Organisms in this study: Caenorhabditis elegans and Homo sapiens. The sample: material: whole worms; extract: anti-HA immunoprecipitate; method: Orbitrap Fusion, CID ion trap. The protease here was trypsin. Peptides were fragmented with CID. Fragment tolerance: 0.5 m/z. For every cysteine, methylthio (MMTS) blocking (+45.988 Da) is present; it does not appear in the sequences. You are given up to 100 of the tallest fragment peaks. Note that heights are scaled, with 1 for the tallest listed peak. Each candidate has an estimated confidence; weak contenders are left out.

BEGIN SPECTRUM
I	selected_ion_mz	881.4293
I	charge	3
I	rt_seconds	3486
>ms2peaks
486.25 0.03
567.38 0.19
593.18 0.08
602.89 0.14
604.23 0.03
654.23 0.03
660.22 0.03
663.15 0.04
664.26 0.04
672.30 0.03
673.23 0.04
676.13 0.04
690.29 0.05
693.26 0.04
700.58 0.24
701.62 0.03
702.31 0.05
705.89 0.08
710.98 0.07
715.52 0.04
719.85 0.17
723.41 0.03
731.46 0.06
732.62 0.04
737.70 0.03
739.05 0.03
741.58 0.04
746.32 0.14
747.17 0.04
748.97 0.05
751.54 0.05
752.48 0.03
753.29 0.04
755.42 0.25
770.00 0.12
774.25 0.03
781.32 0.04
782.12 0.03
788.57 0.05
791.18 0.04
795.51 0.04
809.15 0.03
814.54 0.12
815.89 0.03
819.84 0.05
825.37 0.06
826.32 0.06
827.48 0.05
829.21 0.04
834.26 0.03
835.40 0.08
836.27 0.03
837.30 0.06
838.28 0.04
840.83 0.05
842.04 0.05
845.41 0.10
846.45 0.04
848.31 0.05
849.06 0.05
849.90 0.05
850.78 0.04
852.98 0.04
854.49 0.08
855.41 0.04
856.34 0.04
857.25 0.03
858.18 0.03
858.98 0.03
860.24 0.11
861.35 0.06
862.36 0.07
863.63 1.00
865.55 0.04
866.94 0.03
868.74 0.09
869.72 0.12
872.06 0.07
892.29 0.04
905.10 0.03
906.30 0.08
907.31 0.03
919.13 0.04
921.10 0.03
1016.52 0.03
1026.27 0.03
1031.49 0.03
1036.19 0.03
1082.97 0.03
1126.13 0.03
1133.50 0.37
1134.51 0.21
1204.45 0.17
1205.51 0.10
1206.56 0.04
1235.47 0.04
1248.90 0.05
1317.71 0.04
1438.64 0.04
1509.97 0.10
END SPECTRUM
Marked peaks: 593.18: y5, 834.26: y7 +QI, 1133.50: y10 +PDS, 567.38: y10++, 1204.45: y11 +A, 602.89: y11++, 1317.71: y12 +I, 868.74: y16++, 672.30: b6, 835.40: b7 +Y, 906.30: b8 +A, 1438.64: b13, 719.85: b13++, 755.42: b14++ +A, 746.32: b14-H2O++, 860.24: y16-H2O++ or y16-NH3++, 836.27: b7 isotope, 907.31: b8 isotope, 1134.51: y10 isotope, 1205.51: y11 isotope
Best candidate: SDLKDLYASM[Oxidation]GQIAPDSQIDAM[Oxidation]IK 99%
Modified residues: oxidation on M10 and oxidation on M22
Elemental formula: C112H184N28O41S2
Calculated mass: 2641.2615 Da
Cleavages seen: 8 of 23